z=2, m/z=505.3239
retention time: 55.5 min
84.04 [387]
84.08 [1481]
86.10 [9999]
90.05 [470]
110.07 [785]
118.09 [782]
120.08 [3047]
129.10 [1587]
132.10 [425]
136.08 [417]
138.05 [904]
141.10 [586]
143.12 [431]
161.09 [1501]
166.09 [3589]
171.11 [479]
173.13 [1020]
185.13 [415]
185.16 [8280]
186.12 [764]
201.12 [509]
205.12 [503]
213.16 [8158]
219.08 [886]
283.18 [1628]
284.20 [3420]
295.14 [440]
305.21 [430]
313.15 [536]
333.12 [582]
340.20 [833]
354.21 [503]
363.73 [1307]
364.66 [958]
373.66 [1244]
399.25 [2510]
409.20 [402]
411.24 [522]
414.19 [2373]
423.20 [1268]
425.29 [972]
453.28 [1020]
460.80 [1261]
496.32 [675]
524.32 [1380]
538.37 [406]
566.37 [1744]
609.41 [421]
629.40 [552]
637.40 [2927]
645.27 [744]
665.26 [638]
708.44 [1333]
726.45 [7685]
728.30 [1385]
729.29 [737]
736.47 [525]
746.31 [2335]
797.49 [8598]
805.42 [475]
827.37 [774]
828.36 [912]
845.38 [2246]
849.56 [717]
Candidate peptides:
1. IVAPGKGILAA (near certain)
Chemical formula: C47H84N12O12
Backbone bonds with an ion: 7 of 10
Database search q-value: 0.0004
Residues the ladder does not order: I1-V2, G5-K6, G7-I8
Peak annotations: 90.05: y1; 161.09: y2; 629.40: y7; 726.45: y8; 363.73: y8^2; 797.49: y9; 399.25: y9^2; 213.16: b2; 284.20: b3; 566.37: b6; 736.47: b8; 849.56: b9; 425.29: b9^2; 460.80: b10^2; 185.16: a2; 538.37: a6; 143.12: internal-VA-CO; 171.11: internal-VA; 185.13: internal-LA; 186.12: internal-GK; 283.18: internal-PGK; 340.20: internal-PGKG; 354.21: internal-APGK; 453.28: internal-PGKGI; 84.08: immonium K-NH3; 86.10: immonium L/I
Further peaks fit a co-eluting peptide: AM(ox)NPTNTVF (2+), giving 166.09: y1; 219.08: b2; 333.12: b3; 645.27: b6; 746.31: b7; 845.38: b8

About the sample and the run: The sample was prepared from Homo sapiens. Conditions of this sample: run type: fraction series; strain: SK-N-MC expressing HLA-A*02:01; material: cells; health: Ewing sarcoma; treatment: interferon gamma; dose: 100 IU/mL; time: 24 h; extract: HLA class I peptides (bb7.2 immunoprecipitation); fraction: 8. Peptides analyzed as is, no protease digest. Recorded with HCD fragmentation (instrument: Orbitrap Fusion).